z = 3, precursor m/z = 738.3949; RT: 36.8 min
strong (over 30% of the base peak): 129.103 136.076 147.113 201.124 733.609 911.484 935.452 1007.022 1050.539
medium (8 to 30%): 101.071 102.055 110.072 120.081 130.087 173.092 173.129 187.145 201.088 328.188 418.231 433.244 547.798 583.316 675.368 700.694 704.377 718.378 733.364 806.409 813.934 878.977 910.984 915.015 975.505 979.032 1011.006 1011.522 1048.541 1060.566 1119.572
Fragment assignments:
y1 +K	147.113
y4 +TQG	433.244
y6 +LE	675.368
y7 +M	806.409
y8 +E	935.452
y9 +I	1048.541
y10 +A	1119.572
y14²⁺	813.934
y18²⁺	1007.022
y19²⁺ +S	1050.539
y19³⁺	700.694
b2 +IS	201.124
b10²⁺	547.798
b11²⁺ +A	583.316
b13²⁺ +IE	704.377
y1-H2O	129.103
y1-NH3	130.087
a2	173.129
internal EA-CO	173.092
internal EA	201.088
imm(Q)	101.071
imm(E)	102.055
imm(H)	110.072
Possible sequences:
- ISSEAVKLEHAIEMLETQGK (prob. 99%)
Mods: none
Monoisotopic mass: 2212.1409 Da
Source protein: Helix-hairpin-helix motif:DEAD/DEAH box helicase:Helicase, C-terminal:Helix-hairpin-helix DNA-binding, class 1:ERCC4 domain (MMP1395, Q6LXF6)
Location: 272-291
Protein's organism: Methanococcus maripaludis
Precursor neutral mass: 2212.163 Da

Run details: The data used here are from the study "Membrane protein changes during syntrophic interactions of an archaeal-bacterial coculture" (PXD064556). Species in the dataset: Nitratidesulfovibrio vulgaris str. Hildenborough and Methanococcus maripaludis S2. Sample details: treatment: monoculture; material: whole cells; medium: CCMA medium, anaerobic, 37 °C; time: stationary phase. The protein sample was treated with trypsin for digestion. Peptides were fragmented with HCD and the spectra were recorded on Orbitrap Exploris 480.